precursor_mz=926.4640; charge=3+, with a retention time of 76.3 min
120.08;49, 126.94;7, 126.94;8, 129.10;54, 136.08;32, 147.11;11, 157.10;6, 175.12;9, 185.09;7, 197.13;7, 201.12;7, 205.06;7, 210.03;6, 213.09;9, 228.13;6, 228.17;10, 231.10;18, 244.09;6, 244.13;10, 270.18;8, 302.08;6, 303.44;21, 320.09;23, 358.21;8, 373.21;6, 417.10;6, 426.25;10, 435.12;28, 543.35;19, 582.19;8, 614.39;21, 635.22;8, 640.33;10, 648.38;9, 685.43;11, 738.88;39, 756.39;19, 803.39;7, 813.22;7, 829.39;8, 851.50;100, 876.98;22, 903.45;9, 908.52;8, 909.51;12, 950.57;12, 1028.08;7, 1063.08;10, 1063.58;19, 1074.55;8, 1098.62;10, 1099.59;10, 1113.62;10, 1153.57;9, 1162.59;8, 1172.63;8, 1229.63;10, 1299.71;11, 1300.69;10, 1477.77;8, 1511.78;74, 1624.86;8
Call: DGM[Oxidation]DFAATTVKLPDGEYVPFLFTVK
Certainty: secure
Matched intensity: 65%
Bond coverage: 12 of 24
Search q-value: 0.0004
Neutral mass: 2776.370 Da
Order not shown by the fragments: D1-M3, A7-V10, P13-D14, G15-E16, P19-V24
Identified fragments:
120.08;49 [F immonium], 126.94;7 [?], 126.94;8 [?], 129.10;54 [y1-H2O], 136.08;32 [Y immonium], 147.11;11 [y1], 157.10;6 [?], 175.12;9 [?], 185.09;7 [internal PD-CO], 197.13;7 [internal VP], 201.12;7 [internal TV], 205.06;7 [internal GM[Oxidation]], 210.03;6 [?], 213.09;9 [internal PD], 228.13;6 [?], 228.17;10 [y2-H2O], 231.10;18 [?], 244.09;6 [?], 244.13;10 [internal AAT], 270.18;8 [?], 302.08;6 [b3-H2O], 303.44;21 [?], 320.09;23 [b3], 358.21;8 [internal PFL], 373.21;6 [internal ATTV], 417.10;6 [b4-H2O], 426.25;10 [y7 2+], 435.12;28 [b4], 543.35;19 [?], 582.19;8 [b5], 614.39;21 [?], 635.22;8 [b6-H2O], 640.33;10 [?], 648.38;9 [?], 685.43;11 [?], 738.88;39 [?], 756.39;19 [y13 2+], 803.39;7 [?], 813.22;7 [?], 829.39;8 [?], 851.50;100 [y7], 876.98;22 [y15 2+], 903.45;9 [?], 908.52;8 [?], 909.51;12 [?], 950.57;12 [y8], 1028.08;7 [?], 1063.08;10 [y19 2+], 1063.58;19 [y19 2+ isotope], 1074.55;8 [?], 1098.62;10 [y20 2+], 1099.59;10 [?], 1113.62;10 [y9], 1153.57;9 [?], 1162.59;8 [?], 1172.63;8 [?], 1229.63;10 [y22 2+], 1299.71;11 [y11], 1300.69;10 [?], 1477.77;8 [?], 1511.78;74 [y13], 1624.86;8 [y14]

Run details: Digestion enzyme: trypsin. Fragmentation technique: HCD.